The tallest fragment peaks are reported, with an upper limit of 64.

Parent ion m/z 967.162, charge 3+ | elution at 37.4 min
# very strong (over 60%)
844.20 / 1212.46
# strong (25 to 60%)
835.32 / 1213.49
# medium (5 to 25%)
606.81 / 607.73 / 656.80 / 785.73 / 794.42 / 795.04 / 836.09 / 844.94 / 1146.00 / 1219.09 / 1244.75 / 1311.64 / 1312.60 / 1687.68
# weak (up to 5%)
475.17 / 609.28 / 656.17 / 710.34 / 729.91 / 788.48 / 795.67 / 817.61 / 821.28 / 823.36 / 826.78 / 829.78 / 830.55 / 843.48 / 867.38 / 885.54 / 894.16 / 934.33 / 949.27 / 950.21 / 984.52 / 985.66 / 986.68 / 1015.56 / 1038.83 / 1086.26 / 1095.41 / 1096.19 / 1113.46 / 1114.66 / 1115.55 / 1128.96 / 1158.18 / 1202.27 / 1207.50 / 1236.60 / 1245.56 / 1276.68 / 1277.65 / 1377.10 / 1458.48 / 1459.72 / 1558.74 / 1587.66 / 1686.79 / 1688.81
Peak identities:
b11^2 or y10^2	606.81
y5	609.28
y6	710.34
y12^2	729.91
b14^2	794.42
y7	823.36
b15^2 or y14^2	844.20
b8	885.54
b9	984.52
b9+i	985.66
b18^2	1038.83
b10	1113.46
y10	1212.46
y10+i	1213.49
b21^2	1219.09
y11	1311.64
y11+i	1312.60
b14	1587.66
Match: NLSIIKESVEVNNFVPEYLTFDAEK at M+1
Confidence in the match: 30%
Could also be: NLSIIKESVEVN[Deamidated]NFVPEYLTFDAEK (30%); NLSIIKESVEVNN[Deamidated]FVPEYLTFDAEK (25%); N[Deamidated]LSIIKESVEVNNFVPEYLTFDAEK (15%)

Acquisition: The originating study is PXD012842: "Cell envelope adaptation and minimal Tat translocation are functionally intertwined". Organism: Bacillus subtilis subsp. subtilis. The study asks whether the minimal Tat translocase TatAyCy of Bacillus subtilis recruits additional cellular proteins. TatAyCy was purified by affinity chromatography and gel filtration, and co-purified proteins in a gel band were identified by mass spectrometry. The peptides result from digestion with trypsin. Instrument: LTQ Orbitrap (fragmentation by CID). Fragment tolerance: 0.5 m/z.